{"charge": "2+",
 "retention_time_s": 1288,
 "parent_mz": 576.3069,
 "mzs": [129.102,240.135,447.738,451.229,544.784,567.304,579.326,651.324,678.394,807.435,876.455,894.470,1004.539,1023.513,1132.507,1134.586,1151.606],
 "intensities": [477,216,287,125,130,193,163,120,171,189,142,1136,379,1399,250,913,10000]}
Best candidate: KESEVKREF, probability 99%
Calculated monoisotopic mass: 1150.5982 Da | Explained intensity: 86% | Cleavages seen: 6 of 8 | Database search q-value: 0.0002 | Species: Homo sapiens | Measured neutral mass: 1150.599 Da | Order not fixed by the main ion series: R7-F9
Peak labels: 240.135 -> b(2)-H2O; 447.738 -> y(7)++; 451.229 -> y(3); 567.304 -> precursor-H2O++; 579.326 -> y(4); 678.394 -> y(5); 807.435 -> y(6); 876.455 -> y(7)-H2O; 894.470 -> y(7); 1023.513 -> y(8); 1151.606 -> precursor

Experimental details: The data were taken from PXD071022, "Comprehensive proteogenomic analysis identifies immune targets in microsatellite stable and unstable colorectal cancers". The analysed material came from Homo sapiens. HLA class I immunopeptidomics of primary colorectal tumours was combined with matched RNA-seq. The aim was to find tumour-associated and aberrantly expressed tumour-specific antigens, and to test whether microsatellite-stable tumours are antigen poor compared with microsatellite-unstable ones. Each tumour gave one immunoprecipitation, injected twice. The sample: material: primary tumor tissue (sigmoid colon); clinical group: colon adenocarcinoma; extract: HLA class I peptides (W6/32 immunoprecipitation). Protease treatment was omitted before the peptides were measured. Instrument of acquisition: Orbitrap Ascend.